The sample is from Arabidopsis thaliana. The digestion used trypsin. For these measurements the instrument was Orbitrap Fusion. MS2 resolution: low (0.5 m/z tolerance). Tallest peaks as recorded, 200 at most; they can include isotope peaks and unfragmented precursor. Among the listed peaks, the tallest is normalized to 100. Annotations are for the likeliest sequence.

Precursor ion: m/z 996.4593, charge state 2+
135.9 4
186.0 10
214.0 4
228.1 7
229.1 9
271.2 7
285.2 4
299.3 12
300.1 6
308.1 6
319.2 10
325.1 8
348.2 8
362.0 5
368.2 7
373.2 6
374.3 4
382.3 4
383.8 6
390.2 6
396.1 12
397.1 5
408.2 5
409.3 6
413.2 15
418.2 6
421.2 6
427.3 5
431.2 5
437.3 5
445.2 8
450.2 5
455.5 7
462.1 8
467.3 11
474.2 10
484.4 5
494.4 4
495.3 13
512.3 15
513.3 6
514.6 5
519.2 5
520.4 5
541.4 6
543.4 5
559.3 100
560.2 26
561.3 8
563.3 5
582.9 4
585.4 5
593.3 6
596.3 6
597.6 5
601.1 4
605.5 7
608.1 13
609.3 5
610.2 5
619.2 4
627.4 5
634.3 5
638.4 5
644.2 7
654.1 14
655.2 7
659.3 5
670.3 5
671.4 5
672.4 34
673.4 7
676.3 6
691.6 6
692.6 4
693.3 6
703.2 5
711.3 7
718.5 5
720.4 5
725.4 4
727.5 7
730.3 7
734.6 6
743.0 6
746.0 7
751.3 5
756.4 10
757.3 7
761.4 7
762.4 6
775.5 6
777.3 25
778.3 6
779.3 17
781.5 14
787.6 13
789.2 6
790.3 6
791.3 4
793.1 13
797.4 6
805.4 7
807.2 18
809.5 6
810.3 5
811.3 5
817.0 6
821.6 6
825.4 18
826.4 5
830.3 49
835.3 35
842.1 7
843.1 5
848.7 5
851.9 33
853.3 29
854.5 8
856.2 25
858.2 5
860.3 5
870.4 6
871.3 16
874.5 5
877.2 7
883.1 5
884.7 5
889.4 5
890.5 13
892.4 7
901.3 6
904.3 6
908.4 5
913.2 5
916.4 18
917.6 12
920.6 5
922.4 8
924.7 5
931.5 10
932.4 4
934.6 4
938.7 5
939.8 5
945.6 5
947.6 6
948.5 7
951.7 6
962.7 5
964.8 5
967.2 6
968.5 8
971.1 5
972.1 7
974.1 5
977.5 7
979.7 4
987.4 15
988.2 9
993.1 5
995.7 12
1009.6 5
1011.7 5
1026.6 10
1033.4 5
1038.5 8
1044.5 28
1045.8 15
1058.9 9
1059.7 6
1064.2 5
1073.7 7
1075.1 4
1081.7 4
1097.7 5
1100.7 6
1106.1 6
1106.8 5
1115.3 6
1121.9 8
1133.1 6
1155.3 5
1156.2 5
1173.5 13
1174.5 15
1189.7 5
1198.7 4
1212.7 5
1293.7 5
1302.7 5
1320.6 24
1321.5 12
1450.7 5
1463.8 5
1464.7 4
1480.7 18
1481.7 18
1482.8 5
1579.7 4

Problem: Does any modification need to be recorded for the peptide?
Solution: Yes, record carbamidomethylation on C7.

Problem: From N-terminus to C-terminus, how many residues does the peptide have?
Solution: The peptide has 21 residues.

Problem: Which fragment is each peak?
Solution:
348.2  y_4
462.1  y_6 +GG
559.3  y_7 +P
672.4  y_8 +L
916.4  y_10 +ED
1044.5  y_12 +GA
1173.5  y_13 +E
1480.7  y_15 +C[Carbamidomethyl]F
1579.7  y_16 +V
186.0  b_3 +GGA
299.3  b_4 +L
413.2  b_5 +N
512.3  b_6 +V
948.5  b_9 +C[Carbamidomethyl]FE
445.2  y_6-NH3
1026.6  y_12-H2O
396.1  b_5-NH3
495.3  b_6-NH3
931.5  b_9-NH3
271.2  a_4
1320.6  y_14 or b_13
513.3  b_6 isotope
560.2  y_7 isotope
673.4  y_8 isotope
917.6  y_10 isotope
932.4  b_9-NH3 isotope
1481.7  y_15 isotope

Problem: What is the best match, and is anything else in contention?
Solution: GGALNVC[Carbamidomethyl]FEGAEDLPGGGGSK (99%)